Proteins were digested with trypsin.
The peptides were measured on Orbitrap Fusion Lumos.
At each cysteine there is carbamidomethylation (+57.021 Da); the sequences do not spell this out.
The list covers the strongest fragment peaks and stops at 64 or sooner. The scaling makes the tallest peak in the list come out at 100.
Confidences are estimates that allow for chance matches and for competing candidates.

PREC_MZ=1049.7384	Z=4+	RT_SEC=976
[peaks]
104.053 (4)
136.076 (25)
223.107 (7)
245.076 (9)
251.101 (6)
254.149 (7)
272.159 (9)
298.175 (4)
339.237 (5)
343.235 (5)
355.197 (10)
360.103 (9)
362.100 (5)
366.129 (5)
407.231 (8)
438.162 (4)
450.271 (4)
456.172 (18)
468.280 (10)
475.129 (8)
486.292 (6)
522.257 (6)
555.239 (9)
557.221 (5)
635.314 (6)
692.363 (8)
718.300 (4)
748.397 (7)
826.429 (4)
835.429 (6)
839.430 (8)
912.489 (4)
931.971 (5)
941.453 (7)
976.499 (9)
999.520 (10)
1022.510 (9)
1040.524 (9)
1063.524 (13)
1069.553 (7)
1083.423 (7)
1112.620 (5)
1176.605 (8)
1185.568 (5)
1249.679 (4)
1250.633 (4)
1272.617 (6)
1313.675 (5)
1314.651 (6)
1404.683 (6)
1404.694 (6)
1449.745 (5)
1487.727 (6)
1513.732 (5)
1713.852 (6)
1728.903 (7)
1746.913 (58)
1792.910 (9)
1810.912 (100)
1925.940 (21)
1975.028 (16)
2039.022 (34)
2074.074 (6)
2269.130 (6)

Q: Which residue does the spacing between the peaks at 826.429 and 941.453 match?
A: Observed difference: 115.024. Matching residue: aspartate (D). Residue mass: 115.027.

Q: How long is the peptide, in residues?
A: Residue count: 38.

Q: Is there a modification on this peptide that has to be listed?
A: Yes, the following: oxidation on M36.

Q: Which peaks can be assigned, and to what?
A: 104.053 Imm-M; 136.076 Imm-Y; 223.107 int YS-CO; 245.076 int DE; 251.101 int YS; 254.149 b_3-H2O; 272.159 b_3; 298.175 int PSL; 343.235 y_3-CH4SO; 360.103 int DED; 362.100 int DDM; 366.129 int SYD; 407.231 y_3; 456.172 int PDGAD; 468.280 b_5-H2O; 475.129 int DEDD; 486.292 b_5; 522.257 y_4; 555.239 int PDGADV; 635.314 int PSLAEH; 692.363 y_6; 826.429 b_9; 839.430 y_7; 912.489 y_8-CH4SO; 941.453 b_10; 976.499 y_8; 999.520 y_9-CH4SO; 1022.510 b_11-H2O; 1040.524 b_11; 1063.524 y_9; 1069.553 y_19^2; 1176.605 y_10; 1185.568 b_12-H2O; 1272.617 b_13-H2O; 1313.675 y_11; 1449.745 y_13-CH4SO; 1513.732 y_13; 1713.852 y_15; 1746.913 y_16-CH4SO; 1792.910 y_16-H2O; 1810.912 y_16; 1925.940 y_17; 1975.028 y_18-CH4SO; 2039.022 y_18; 2269.130 y_20

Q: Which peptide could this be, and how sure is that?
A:
- LGTITPDGADVYSYDEDDMVLDPSLAEHLSHFGIDM[Oxidation]LK (near certain, 99%)

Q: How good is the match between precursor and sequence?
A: The calculated m/z is 1049.7395, so the error is -1.1 ppm.

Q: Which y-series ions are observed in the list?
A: y3, y4, y6, y7, y8, y9, y10, y11, y13, y15, y16, y17, y18, y19 and y20.

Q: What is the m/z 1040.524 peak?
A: The ion b_11 gives the peak at m/z 1040.524; it corresponds to the first 11 residues (LGTITPDGADV), charge 1+.

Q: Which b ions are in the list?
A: b3, b5, b9, b10 and b11.